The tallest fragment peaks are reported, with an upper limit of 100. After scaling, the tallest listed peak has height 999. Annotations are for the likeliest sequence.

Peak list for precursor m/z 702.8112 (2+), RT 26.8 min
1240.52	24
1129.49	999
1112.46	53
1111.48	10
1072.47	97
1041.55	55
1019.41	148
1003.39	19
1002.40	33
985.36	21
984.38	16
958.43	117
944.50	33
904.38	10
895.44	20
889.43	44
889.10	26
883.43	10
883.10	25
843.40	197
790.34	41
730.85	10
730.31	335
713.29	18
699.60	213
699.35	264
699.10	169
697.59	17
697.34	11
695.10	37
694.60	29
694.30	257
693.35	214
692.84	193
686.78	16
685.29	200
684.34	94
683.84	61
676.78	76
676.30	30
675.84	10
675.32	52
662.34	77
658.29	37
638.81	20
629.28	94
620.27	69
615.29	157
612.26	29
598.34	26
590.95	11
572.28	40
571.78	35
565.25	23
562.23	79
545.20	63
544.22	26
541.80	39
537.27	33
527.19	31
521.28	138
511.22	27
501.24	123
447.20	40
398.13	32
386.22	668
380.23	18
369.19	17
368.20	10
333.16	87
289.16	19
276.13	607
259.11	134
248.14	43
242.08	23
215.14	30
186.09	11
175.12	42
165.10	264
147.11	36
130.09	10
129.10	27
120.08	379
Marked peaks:
175.12,y1 +R
289.16,y2 +N
386.22,y3 +P
501.24,y4 +D
615.29,y5 +N
730.31,y6 +D
843.40,y7 +L
958.43,y8 +D
1072.47,y9 +N
1129.49,y10 +G
565.25,y10²⁺
629.28,y11²⁺ +Q
276.13,b2 +FQ
333.16,b3 +G
447.20,b4 +N
562.23,b5 +D
790.34,b7 +LD
904.38,b8 +N
1019.41,b9 +D
368.20,y3-H2O
369.19,y3-NH3
713.29,y6-NH3
1111.48,y10-H2O
1112.46,y10-NH3
1240.52,y11-NH3
620.27,y11-H2O²⁺
259.11,b2-NH3
544.22,b5-H2O
545.20,b5-NH3
658.29,b6-NH3
248.14,a2
694.30,prec-NH3²⁺
120.08,imm. F
Peptide matches:
#1 FQGNDLDNDPNR (prob. 0.99)
PTMs: none | Precursor mass error: +0.9 ppm | Taxon: Homo sapiens | Precursor neutral mass: 1403.608 Da | Residues whose order the peaks leave open: none

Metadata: Organism(s): Homo sapiens. Fragmentation used: HCD.